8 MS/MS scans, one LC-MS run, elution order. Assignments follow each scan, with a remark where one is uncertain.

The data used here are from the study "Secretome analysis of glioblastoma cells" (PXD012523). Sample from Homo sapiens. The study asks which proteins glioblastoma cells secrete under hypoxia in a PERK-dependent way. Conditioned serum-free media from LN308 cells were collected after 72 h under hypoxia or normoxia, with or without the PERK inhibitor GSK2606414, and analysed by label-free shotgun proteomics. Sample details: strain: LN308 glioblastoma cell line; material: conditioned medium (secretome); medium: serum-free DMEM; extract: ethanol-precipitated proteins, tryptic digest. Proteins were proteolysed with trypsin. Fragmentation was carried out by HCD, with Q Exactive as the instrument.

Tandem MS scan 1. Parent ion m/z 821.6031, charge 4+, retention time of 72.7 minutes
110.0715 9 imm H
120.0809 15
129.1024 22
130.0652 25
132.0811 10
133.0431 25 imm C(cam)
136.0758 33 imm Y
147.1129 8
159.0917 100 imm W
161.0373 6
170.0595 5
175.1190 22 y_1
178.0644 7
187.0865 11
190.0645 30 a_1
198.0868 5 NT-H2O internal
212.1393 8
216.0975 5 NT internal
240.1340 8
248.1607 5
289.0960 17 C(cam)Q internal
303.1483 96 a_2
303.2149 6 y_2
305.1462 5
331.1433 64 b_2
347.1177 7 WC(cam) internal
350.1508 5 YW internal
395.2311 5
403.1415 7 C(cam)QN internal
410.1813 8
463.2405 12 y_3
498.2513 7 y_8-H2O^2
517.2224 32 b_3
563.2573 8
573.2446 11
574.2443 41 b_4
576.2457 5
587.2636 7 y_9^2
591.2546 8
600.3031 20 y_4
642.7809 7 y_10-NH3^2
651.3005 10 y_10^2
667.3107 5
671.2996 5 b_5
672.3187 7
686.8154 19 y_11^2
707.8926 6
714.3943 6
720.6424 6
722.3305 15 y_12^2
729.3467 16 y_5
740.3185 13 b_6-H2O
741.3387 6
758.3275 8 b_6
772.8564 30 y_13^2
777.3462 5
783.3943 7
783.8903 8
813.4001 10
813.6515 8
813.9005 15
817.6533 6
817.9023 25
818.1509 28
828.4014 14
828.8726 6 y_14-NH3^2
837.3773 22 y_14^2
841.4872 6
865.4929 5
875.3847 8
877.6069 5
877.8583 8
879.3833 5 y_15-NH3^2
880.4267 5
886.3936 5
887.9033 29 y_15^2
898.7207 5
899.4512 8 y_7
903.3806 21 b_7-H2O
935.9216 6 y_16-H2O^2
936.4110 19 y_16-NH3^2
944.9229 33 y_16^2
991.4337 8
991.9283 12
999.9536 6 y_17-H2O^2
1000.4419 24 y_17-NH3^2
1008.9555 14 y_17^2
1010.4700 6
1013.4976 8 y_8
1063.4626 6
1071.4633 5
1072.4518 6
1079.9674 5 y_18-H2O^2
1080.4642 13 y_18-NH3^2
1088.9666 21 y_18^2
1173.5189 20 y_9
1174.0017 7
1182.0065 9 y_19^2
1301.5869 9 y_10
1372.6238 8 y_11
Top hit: (cam)-C(cam)IWGPSYWC(cam)QNTETAAQC(cam)NAVEHC(cam)KR [leaning, 75%]
Observed mass: 3282.383 Da

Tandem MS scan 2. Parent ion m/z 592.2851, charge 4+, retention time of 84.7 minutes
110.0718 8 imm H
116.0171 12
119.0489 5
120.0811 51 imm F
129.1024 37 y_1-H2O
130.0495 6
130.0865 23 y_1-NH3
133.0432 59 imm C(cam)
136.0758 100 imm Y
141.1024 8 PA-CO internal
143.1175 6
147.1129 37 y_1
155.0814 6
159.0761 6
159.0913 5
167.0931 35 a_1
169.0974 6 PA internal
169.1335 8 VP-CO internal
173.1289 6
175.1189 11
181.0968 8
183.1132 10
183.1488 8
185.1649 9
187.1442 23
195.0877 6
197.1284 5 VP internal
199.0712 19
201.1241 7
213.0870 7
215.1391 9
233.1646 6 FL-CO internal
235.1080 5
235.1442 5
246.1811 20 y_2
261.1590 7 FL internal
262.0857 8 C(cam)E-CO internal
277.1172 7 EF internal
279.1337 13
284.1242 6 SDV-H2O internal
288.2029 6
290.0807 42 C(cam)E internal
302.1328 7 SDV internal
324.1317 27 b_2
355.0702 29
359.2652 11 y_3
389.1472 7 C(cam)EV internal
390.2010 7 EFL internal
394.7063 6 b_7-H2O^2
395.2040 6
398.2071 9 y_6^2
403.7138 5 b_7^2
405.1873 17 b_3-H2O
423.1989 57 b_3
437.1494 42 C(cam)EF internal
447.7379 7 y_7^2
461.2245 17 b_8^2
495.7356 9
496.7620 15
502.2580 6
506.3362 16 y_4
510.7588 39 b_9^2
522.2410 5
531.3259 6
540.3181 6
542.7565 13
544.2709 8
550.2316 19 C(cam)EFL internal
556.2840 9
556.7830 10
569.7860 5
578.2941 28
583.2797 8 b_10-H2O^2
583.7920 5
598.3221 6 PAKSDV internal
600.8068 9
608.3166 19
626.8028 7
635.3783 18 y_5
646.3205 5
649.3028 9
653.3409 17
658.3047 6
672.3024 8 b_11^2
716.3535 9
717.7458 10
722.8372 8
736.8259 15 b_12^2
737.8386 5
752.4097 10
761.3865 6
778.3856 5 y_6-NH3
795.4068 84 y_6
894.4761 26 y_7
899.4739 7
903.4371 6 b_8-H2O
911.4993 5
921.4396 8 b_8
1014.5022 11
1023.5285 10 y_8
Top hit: H(cam)EVPAKSDVYC(cam)EVC(cam)EFLVK [tentative, 50%] / (cam)-HEVPAKSDVYC(cam)EVC(cam)EFLVK [doubtful, 35%]
Protein: Prosaposin (PSAP, P07602) | Taxon: Homo sapiens | Observed mass: 2365.111 Da

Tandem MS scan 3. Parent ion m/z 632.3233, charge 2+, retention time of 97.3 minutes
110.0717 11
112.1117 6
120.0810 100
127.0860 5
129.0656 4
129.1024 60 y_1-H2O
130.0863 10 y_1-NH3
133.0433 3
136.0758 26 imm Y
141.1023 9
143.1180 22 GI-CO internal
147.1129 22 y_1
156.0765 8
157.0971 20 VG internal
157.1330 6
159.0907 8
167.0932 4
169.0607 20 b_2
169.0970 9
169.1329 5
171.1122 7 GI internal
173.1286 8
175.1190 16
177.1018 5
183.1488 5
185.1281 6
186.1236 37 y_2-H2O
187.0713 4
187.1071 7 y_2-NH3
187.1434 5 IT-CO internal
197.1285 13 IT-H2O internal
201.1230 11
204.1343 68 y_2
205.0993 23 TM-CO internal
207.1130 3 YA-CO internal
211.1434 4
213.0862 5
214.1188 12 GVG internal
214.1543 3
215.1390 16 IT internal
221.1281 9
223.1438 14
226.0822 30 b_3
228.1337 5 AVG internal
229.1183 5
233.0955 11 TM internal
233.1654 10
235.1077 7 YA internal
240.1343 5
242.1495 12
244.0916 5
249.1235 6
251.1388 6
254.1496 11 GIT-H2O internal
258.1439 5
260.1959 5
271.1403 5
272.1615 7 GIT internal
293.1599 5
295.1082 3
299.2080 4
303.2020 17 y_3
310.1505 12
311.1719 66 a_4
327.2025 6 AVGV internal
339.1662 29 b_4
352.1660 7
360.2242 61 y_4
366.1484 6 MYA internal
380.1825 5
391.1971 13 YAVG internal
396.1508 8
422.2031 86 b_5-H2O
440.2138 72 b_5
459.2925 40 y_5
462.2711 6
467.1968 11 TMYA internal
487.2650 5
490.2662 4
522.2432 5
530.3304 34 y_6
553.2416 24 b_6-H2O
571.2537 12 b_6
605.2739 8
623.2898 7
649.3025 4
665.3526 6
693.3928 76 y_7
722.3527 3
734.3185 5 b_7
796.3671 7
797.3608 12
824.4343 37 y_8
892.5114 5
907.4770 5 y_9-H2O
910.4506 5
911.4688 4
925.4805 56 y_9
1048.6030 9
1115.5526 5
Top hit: AN(-nh3)GITMYAVGVGK [leaning, 75%]
Observed mass: 1262.632 Da

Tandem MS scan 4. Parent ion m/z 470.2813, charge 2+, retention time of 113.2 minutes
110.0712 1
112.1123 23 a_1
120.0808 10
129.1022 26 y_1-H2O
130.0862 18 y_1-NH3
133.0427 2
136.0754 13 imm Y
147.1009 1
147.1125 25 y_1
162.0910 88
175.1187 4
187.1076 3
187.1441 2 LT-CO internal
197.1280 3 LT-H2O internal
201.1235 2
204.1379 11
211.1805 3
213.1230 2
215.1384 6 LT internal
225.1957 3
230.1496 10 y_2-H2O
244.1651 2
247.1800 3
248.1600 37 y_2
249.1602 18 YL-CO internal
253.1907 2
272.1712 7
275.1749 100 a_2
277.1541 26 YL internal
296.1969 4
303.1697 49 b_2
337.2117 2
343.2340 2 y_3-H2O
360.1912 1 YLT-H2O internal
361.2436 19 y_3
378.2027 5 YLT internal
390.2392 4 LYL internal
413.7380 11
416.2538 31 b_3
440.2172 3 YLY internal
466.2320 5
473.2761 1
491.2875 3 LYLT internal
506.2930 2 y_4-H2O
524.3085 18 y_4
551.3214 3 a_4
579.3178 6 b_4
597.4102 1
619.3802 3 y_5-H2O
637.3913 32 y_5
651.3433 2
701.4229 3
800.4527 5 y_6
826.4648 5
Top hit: (+26)-IYLYLTK [fairly confident, 85%]
PTMs: an acetaldehyde adduct on the N-terminus | Precursor error: +0.4 ppm | Protein: Glycine--tRNA ligase (GARS1, P41250) | Taxon: Homo sapiens | Observed mass: 938.548 Da | Residues the ladder does not order: none

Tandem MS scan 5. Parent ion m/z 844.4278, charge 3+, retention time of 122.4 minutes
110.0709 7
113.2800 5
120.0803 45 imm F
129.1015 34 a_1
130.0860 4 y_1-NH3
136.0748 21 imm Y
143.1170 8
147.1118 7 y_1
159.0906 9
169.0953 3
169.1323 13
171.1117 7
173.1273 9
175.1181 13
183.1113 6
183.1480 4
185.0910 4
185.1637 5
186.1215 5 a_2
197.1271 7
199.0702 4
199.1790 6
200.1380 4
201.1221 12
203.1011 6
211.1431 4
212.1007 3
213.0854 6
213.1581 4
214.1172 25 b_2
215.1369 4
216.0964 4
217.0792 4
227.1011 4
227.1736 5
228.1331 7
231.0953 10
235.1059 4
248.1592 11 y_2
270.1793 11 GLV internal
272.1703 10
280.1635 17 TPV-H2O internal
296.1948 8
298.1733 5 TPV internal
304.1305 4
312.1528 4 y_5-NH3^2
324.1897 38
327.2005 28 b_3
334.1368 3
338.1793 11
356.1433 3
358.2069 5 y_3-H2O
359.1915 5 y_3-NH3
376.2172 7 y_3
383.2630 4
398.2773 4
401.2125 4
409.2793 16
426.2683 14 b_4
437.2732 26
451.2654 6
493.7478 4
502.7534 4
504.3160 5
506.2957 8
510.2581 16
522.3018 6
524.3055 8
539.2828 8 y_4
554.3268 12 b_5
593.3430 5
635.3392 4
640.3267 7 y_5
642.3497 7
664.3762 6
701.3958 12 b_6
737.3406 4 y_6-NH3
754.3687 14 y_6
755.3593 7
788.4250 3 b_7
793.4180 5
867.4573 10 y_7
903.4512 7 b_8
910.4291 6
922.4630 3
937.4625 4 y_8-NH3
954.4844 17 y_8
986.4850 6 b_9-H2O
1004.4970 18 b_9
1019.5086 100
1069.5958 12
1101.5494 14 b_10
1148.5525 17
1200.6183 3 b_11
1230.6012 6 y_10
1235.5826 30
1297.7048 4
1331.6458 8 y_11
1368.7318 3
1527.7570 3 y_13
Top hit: (cam)-VGLVQFSDTPVTEFSLNTYQTK [leaning, 75%]
Observed mass: 2530.262 Da

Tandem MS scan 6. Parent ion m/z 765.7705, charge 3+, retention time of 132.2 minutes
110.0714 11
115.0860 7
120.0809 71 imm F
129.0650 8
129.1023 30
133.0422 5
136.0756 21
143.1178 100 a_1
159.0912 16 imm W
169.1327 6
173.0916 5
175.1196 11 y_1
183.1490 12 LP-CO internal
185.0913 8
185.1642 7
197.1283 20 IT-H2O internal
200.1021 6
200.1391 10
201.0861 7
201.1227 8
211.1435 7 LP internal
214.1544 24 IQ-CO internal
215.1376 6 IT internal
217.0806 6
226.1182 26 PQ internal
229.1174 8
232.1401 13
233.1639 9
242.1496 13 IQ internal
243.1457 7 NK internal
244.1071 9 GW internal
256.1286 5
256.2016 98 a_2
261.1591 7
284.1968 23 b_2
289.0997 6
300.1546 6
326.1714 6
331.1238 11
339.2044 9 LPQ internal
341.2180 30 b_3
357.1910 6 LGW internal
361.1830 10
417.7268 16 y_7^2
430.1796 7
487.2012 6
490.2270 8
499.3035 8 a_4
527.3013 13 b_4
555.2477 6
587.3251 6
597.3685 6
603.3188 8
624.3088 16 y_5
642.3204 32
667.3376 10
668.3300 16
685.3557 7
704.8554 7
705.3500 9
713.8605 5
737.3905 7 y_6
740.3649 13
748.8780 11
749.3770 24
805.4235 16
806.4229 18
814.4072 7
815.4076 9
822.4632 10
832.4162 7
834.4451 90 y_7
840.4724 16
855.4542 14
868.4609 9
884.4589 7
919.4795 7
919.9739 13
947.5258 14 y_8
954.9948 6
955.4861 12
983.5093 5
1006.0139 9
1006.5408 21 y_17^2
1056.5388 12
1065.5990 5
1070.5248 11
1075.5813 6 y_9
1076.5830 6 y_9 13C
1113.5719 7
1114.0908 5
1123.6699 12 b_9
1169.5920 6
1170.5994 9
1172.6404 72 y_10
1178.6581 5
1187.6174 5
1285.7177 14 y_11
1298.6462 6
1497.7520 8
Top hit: (cam)-LLGWIQNKLPQLPITNFSR [leaning, 70%]
Observed mass: 2294.290 Da

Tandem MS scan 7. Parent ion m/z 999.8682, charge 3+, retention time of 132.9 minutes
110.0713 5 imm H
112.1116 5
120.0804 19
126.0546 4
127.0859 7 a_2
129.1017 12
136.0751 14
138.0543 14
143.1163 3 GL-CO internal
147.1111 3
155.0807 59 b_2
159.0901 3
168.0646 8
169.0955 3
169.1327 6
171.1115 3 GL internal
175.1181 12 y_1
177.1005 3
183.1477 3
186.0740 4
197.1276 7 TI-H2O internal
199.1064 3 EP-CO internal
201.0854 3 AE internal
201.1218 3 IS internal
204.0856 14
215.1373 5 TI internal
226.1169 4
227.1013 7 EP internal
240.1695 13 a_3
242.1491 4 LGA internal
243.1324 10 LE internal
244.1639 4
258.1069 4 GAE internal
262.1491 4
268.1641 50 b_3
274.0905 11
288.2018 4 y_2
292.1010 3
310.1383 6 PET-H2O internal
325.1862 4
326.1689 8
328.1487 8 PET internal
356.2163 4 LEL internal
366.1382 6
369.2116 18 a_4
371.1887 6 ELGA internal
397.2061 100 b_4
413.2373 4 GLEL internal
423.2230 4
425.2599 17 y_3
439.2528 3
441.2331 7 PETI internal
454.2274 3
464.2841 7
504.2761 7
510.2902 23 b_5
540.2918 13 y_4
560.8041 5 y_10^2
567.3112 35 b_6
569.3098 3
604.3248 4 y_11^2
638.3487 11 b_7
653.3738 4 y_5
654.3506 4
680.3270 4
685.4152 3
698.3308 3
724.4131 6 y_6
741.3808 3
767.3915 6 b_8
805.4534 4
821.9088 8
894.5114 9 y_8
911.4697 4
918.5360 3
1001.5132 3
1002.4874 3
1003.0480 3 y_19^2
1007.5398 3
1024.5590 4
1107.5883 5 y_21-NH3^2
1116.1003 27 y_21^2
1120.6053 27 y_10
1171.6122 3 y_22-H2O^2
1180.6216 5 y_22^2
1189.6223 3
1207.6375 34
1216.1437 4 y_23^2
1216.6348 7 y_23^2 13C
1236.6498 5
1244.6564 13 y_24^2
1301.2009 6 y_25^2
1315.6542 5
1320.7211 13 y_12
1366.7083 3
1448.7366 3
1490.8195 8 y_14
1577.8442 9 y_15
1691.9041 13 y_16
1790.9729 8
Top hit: (+26)-AGLELGAEPETIVNSGLISPEGLAIDHIR [fairly confident, 90%]
PTMs: an acetaldehyde adduct on the N-terminus | Precursor error: +0.3 ppm | Protein: Nidogen-2 (NID2, Q14112) | Taxon: Homo sapiens | Observed mass: 2996.583 Da | Residues the ladder does not order: A1-G2, P9-E10, T11-V13, G16-L17, P20-E21, G22-L23

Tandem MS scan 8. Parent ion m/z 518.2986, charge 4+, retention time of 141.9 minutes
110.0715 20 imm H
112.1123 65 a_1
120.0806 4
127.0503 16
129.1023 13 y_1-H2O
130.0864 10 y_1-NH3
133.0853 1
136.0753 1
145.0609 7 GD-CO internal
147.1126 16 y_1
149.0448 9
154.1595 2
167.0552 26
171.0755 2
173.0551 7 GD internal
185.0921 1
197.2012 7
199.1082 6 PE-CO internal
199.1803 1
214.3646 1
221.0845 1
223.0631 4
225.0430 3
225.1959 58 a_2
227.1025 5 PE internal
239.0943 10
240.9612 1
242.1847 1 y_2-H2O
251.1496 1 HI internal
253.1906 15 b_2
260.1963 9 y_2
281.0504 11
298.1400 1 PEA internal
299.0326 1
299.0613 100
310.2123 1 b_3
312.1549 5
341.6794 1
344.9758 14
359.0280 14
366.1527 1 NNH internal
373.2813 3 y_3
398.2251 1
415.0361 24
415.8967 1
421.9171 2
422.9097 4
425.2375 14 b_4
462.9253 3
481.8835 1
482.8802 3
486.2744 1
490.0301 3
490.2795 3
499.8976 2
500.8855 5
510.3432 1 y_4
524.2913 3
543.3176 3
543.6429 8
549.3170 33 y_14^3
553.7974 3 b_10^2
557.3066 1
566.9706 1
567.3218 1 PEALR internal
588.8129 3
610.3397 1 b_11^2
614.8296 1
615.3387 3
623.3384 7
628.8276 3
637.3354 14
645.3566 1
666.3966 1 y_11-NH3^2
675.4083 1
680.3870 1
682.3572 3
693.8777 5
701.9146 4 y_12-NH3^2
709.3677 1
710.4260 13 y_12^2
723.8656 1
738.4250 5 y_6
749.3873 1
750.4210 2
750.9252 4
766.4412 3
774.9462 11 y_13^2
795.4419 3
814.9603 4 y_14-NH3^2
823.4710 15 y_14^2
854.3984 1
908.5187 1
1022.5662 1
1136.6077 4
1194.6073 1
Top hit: (+26)-ILGDPEALRDLLNNHILK [fairly confident, 85%]
PTMs: an acetaldehyde adduct on the N-terminus | Precursor error: +1.0 ppm | Protein: Transforming growth factor-beta-induced protein ig-h3 (TGFBI, Q15582) | Taxon: Homo sapiens | Observed mass: 2069.165 Da | Residues the ladder does not order: I1-L2, A7-D10